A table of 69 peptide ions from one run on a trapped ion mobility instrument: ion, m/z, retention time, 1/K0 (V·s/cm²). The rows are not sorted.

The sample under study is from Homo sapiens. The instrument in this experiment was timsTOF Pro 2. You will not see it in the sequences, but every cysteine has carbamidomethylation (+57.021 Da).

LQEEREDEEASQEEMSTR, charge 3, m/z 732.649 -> 1/K0 0.864, RT 23.6 min
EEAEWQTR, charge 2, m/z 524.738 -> 1/K0 0.823, RT 21.4 min
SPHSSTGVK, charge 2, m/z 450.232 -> 1/K0 0.749, RT 3.5 min
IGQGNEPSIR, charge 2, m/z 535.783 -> 1/K0 0.836, RT 25.0 min
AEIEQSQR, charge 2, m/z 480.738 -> 1/K0 0.804, RT 9.7 min
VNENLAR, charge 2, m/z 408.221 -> 1/K0 0.752, RT 14.5 min
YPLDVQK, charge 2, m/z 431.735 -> 1/K0 0.791, RT 33.9 min
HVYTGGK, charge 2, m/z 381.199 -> 1/K0 0.751, RT 8.4 min
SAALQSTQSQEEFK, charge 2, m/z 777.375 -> 1/K0 0.991, RT 31.8 min
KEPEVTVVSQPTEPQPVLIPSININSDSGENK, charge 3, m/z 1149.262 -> 1/K0 1.091, RT 87.1 min
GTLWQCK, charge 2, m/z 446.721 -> 1/K0 0.786, RT 33.8 min
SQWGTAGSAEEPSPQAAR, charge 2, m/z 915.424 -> 1/K0 1.068, RT 37.3 min
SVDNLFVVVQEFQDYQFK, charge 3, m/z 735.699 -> 1/K0 0.944, RT 104.9 min
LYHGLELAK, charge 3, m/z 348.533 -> 1/K0 0.723, RT 39.4 min
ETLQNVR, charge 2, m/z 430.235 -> 1/K0 0.783, RT 17.5 min
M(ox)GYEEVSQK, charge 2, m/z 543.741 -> 1/K0 0.834, RT 15.4 min
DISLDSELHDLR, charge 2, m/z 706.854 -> 1/K0 1.033, RT 69.7 min
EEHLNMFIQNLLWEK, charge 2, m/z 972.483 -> 1/K0 1.146, RT 103.4 min
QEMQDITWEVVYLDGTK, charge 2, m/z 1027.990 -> 1/K0 1.186, RT 96.4 min
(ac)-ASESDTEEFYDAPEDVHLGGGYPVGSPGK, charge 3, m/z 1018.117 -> 1/K0 1.050, RT 84.4 min
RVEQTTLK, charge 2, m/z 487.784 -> 1/K0 0.827, RT 9.9 min
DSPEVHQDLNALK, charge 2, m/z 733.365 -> 1/K0 1.017, RT 40.4 min
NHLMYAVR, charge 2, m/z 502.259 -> 1/K0 0.852, RT 27.1 min
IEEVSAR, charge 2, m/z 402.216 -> 1/K0 0.760, RT 15.3 min
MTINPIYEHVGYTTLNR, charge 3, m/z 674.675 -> 1/K0 0.888, RT 70.2 min
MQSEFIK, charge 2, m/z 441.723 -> 1/K0 0.790, RT 34.2 min
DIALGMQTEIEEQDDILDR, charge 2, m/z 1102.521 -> 1/K0 1.222, RT 92.9 min
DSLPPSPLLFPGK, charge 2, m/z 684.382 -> 1/K0 0.960, RT 89.1 min
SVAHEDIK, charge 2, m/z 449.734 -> 1/K0 0.798, RT 9.7 min
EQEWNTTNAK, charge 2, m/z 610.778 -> 1/K0 0.904, RT 18.7 min
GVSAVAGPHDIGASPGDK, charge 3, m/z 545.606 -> 1/K0 0.760, RT 34.5 min
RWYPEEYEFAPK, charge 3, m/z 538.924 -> 1/K0 0.808, RT 60.2 min
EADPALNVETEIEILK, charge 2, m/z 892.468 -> 1/K0 1.128, RT 95.1 min
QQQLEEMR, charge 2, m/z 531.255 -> 1/K0 0.879, RT 21.9 min
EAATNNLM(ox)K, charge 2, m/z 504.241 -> 1/K0 0.809, RT 12.0 min
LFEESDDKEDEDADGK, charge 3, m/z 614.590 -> 1/K0 0.831, RT 25.0 min
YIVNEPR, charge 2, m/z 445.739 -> 1/K0 0.811, RT 28.7 min
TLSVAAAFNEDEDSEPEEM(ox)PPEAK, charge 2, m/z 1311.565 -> 1/K0 1.277, RT 69.1 min
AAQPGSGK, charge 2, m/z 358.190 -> 1/K0 0.694, RT 1.8 min
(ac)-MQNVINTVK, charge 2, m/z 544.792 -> 1/K0 0.887, RT 76.0 min
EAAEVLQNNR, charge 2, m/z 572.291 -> 1/K0 0.843, RT 22.0 min
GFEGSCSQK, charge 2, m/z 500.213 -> 1/K0 0.808, RT 10.3 min
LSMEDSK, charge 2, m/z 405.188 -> 1/K0 0.742, RT 15.7 min
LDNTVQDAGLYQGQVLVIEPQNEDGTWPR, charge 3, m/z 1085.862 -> 1/K0 1.126, RT 95.4 min
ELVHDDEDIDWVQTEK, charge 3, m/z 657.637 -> 1/K0 0.914, RT 60.9 min
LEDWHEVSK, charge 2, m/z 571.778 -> 1/K0 0.876, RT 28.9 min
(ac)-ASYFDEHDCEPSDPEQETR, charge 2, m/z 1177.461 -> 1/K0 1.206, RT 57.1 min
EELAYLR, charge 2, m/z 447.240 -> 1/K0 0.815, RT 45.2 min
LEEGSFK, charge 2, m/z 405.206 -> 1/K0 0.735, RT 21.1 min
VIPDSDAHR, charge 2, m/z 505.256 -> 1/K0 0.837, RT 12.5 min
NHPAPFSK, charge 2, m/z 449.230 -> 1/K0 0.801, RT 13.0 min
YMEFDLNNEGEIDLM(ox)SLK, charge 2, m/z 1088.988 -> 1/K0 1.202, RT 94.6 min
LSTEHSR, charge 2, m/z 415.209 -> 1/K0 0.766, RT 7.9 min
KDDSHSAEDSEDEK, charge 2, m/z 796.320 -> 1/K0 0.968, RT 7.7 min
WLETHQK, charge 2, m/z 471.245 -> 1/K0 0.805, RT 15.3 min
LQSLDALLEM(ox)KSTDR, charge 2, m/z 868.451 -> 1/K0 1.109, RT 96.3 min
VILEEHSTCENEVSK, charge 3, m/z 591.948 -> 1/K0 0.810, RT 28.2 min
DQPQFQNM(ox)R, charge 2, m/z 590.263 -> 1/K0 0.865, RT 19.4 min
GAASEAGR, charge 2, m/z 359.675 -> 1/K0 0.698, RT 4.6 min
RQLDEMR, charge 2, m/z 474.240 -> 1/K0 0.816, RT 13.3 min
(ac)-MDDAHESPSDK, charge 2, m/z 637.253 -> 1/K0 0.933, RT 18.6 min
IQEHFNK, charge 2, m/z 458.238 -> 1/K0 0.800, RT 11.9 min
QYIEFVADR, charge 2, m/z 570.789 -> 1/K0 0.906, RT 58.8 min
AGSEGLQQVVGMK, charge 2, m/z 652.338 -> 1/K0 0.941, RT 53.3 min
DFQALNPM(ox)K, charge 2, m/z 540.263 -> 1/K0 0.858, RT 44.2 min
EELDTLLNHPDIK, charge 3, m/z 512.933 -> 1/K0 0.791, RT 65.8 min
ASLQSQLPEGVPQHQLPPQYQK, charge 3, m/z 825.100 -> 1/K0 0.951, RT 60.0 min
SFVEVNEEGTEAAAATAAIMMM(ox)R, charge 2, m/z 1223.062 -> 1/K0 1.270, RT 99.1 min
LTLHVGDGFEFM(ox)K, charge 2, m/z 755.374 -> 1/K0 1.038, RT 70.6 min